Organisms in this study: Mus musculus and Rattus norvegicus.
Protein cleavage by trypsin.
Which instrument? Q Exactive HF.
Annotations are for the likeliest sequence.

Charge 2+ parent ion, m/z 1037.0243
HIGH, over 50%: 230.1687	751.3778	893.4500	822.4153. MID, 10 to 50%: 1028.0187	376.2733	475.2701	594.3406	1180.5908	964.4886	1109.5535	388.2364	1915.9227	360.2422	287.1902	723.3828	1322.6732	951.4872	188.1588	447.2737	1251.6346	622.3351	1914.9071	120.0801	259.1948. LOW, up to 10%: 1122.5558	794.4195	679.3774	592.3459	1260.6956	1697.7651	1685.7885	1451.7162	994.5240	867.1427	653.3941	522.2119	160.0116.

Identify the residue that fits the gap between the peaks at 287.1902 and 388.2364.
The gap equals 101.0462 and corresponds to threonine (T), which has a residue mass of 101.0477.

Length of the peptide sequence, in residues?
18 amino acid residues.

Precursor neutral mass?
2072.034 Da, the result of (m/z minus 1.00728) times 2.

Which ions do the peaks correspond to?
376.2733 is y1 +K[TMT6plex], 592.3459 is y3 +SE, 679.3774 is y4 +S, 951.4872 is y8, 1109.5535 is y10 +AS, 1180.5908 is y11 +A, 1251.6346 is y12 +A, 1322.6732 is y13 +A, 1451.7162 is y14 +E, 287.1902 is b1 +[TMT6plex]-G, 388.2364 is b2 +T, 475.2701 is b3 +S, 622.3351 is b4 +F, 751.3778 is b5 +E, 822.4153 is b6 +A, 893.4500 is b7 +A, 964.4886 is b8 +A, 1122.5558 is b10 +AS, 1697.7651 is b17, 259.1948 is a1, 360.2422 is a2, 447.2737 is a3, 594.3406 is a4, 723.3828 is a5, 794.4195 is a6, 1028.0187 is p-H2O++, 120.0801 is immonium F, 230.1687 is tag ion

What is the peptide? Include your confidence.
1. [TMT6plex]-GTSFEAAAASGGSASSEK[TMT6plex] (prob. 0.99)

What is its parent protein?
Electron transfer flavoprotein subunit alpha, mitochondrial (Etfa, P13803, Rattus norvegicus), residues 170 to 187.

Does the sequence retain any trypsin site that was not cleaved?
It has none.

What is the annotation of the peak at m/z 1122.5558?
The ion at m/z 1122.5558 is b10, corresponding to the first 10 residues (GTSFEAAAAS), charge 1+.